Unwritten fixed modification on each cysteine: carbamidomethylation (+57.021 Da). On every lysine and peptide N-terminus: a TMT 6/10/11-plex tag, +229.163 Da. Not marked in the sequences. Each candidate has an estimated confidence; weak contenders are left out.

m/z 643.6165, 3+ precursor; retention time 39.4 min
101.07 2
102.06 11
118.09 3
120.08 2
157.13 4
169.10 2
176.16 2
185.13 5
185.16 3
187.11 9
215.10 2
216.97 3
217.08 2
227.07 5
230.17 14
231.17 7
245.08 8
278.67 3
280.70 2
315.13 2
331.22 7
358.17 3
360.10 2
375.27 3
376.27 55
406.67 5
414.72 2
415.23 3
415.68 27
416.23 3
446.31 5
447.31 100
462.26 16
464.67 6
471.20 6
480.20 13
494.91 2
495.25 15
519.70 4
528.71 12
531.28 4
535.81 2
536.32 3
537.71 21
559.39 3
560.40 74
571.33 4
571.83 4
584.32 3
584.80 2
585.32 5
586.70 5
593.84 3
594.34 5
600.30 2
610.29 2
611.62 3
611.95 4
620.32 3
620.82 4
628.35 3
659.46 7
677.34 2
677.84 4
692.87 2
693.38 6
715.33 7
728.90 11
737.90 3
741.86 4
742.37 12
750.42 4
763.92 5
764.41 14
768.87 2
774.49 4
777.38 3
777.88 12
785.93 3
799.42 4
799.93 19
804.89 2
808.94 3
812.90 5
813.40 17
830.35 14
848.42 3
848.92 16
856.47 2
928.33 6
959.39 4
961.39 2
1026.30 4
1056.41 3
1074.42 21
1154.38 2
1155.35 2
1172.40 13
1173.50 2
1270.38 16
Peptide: TMS(+79.97)S(+79.97)DDEDVLAK - high
Formula: C68[13C]8H129N15[15N]2O34P2S
Bond coverage: 8 of 11
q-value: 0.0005
Protein's organism: Danio rerio
Neutral mass: 1927.828 Da
Peak identities:
  102.06 immonium E
  230.17 tag ion
  280.70 y3²⁺
  331.22 b1
  360.10 int(DDE)
  376.27 y1
  447.31 y2
  462.26 b2
  531.28 b3-H3PO4
  560.40 y3
  659.46 y4
  774.49 y5
  928.33 b6-H3PO4
  1026.30 b6
  1155.35 b7
  1172.40 b8-H3PO4
  1270.38 b8

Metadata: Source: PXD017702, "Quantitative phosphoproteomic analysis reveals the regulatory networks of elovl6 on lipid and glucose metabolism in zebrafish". Taxonomy: Danio rerio. Proteins were subjected to digestion with trypsin. Spectra were recorded on Q Exactive Plus using HCD fragmentation.